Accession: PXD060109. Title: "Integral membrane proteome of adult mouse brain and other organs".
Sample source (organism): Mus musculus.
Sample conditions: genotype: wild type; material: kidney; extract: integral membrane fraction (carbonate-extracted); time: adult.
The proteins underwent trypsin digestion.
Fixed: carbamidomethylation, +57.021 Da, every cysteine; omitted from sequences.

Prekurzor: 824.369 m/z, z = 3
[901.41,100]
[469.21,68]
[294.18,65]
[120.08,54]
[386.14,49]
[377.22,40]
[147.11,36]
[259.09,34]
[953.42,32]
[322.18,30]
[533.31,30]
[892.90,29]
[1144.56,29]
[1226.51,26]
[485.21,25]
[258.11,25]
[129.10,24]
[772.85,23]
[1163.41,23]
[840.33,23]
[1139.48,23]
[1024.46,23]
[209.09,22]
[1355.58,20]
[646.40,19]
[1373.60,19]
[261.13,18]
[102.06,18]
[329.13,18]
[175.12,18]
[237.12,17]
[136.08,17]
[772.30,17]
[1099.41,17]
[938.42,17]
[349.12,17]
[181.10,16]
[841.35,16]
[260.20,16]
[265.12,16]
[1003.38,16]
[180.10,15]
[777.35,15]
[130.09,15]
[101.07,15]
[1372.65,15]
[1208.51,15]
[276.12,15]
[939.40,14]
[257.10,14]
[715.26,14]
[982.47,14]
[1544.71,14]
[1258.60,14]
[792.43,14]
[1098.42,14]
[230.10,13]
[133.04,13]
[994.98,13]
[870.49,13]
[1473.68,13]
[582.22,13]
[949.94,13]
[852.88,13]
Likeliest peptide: [Gln->pyro-Glu]-QPIM[Oxidation]SNPCATNNGGCSHLCLIK, firm, 99%
Monoisotopic mass: 2470.0862 Da | Backbone bonds with an ion: 15 of 21 | Protein: Low-density lipoprotein receptor-related protein 2 (Lrp2, A2ARV4) | Protein positions: 3464-3485 | Protein's organism: Mus musculus | Stretches of unproven order: Q1-P2, S5-N6, G13-C15, S16-H17, C19-L20
Peak annotations:
101.07 imm. Q
129.10 y1-H2O
130.09 y1-NH3
133.04 imm. C(cam)
147.11 y1
181.10 a2
209.09 b2
260.20 y2
294.18 a3
322.18 b3
329.13 PCA internal
349.12 M[Oxidation]SN internal
469.21 b4
533.31 y4
646.40 y5
852.88 y15²⁺
870.49 y7
892.90 y16-NH3²⁺
901.41 y16²⁺
1144.56 y10
1258.60 y11
1372.65 y12
1473.68 y13
1544.71 y14